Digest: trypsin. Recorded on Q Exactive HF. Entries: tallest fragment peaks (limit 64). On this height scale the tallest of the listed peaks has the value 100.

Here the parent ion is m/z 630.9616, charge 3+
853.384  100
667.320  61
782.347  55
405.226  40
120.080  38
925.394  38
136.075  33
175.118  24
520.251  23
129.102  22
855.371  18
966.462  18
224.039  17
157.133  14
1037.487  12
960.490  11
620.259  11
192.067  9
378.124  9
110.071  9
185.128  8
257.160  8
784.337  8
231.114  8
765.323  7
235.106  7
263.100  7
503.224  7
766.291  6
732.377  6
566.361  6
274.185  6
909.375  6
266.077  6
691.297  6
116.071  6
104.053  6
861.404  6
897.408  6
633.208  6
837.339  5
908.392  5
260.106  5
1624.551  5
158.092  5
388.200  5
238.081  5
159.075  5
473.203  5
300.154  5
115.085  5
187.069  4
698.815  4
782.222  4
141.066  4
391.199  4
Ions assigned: M immonium (104.053), F immonium (120.080), Y immonium (136.075), AI-CO internal (157.133), y1-NH3+ (158.092), AD-CO internal (159.075), y1+ (175.118), AI internal (185.128), AD internal (187.069), MV internal (231.114), YA internal (235.106), y2-NH3+ (257.160), DF internal (263.100), y2+ (274.185), IAD internal (300.154), y3-NH3+ (388.200), b3+ (391.199), y3+ (405.226), y4-NH3+ (503.224), y4+ (520.251), b5+ (620.259), y5+ (667.320), b6-H2O+ (765.323), y6+ (782.347), b7-NH3+ (837.339), y7+ (853.384), a8+ (897.408), b8+ (925.394), y8+ (966.462)
Call: FKDNDYAAIADFDMVR [95%]
Monoisotopic mass: 1889.8618 Da; Precursor mass error: +0.6 ppm; Bonds covered: 10 of 15; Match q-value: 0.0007; Measured neutral mass: 1889.863 Da; Order taken from the database: F1-D3, N4-D5, Y6-A8